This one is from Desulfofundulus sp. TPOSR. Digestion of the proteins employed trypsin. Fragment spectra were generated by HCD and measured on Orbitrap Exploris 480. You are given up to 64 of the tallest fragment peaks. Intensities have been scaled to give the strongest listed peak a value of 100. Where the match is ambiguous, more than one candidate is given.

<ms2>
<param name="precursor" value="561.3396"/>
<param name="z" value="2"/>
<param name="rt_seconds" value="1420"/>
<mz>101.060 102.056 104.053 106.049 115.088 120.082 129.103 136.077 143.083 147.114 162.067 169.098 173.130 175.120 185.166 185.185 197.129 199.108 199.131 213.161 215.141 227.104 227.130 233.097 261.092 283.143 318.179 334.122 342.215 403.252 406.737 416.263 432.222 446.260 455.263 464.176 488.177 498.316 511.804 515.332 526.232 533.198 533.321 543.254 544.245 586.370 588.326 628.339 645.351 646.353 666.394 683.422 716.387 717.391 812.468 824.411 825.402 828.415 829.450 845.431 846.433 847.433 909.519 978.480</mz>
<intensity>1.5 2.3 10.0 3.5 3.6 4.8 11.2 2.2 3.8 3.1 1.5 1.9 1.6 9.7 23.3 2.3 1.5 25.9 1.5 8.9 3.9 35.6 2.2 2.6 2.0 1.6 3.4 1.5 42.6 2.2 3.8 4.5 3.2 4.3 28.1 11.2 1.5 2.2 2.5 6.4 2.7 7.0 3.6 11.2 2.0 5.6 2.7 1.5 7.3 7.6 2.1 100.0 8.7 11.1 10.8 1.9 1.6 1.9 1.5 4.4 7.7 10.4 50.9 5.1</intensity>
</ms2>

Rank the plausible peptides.
VLPEPAVIQR - confident

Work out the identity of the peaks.
175.120,y_1
416.263,y_3
515.332,y_4
586.370,y_5
683.422,y_6
342.215,y_6^2+
812.468,y_7
406.737,y_7^2+
909.519,y_8
455.263,y_8^2+
511.804,y_9^2+
213.161,b_2
666.394,y_6-NH3
446.260,y_8-H2O^2+
185.166,a_2
169.098,internal PA
199.108,internal PE-CO
227.104,internal PE
102.056,imm. E

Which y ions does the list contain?
y1, y3, y4, y5, y6, y7, y8 and y9.

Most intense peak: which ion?
The ion at m/z 683.422 is y_6, corresponding to the last 6 residues (PAVIQR), charge 1+.

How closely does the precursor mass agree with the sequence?
Error in ppm: +3.7 (calculated m/z 561.3375).